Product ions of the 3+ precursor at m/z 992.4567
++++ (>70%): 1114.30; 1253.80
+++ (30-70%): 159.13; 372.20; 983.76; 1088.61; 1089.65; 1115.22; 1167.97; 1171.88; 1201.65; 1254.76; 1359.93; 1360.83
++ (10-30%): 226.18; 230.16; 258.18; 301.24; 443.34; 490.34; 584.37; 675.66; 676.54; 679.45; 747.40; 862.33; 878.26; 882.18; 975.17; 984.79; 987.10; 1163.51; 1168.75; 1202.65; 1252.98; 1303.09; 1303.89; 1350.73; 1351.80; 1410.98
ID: WANVYDPDDHWPEPAEYTDMIGLLK
Probability correct: 90%
Chemical formula: C137H191N31O42S; Theoretical neutral mass: 2974.3484 Da; Cleavages seen: 8 of 24; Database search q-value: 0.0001; Stretches of unproven order: W1-A2, P7-H10, W11-E13, A15-K25
What each peak is:
| m/z | ion |
|---|---|
| 1253.80 | y11 |
| 1350.73 | y12 |
| 675.66 | y12^2 |
| 882.18 | y15^2 |
| 1114.30 | y19^2 |
| 1171.88 | y20^2 |
| 1252.98 | y21^2 |
| 1303.09 | y22^2 |
| 1359.93 | y23^2 |
| 258.18 | b2 |
| 372.20 | b3 |
| 862.33 | b14^2 |
| 230.16 | a2 |
| 443.34 | a4 |
| 159.13 | W immonium |
| 1254.76 | y11 M+1 |
| 1351.80 | y12 M+1 |

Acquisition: Sampled organism(s): Arabidopsis thaliana. Protein cleavage by trypsin. Note that the instrument was Orbitrap Fusion. Fragment m/z values are accurate only to about 0.5.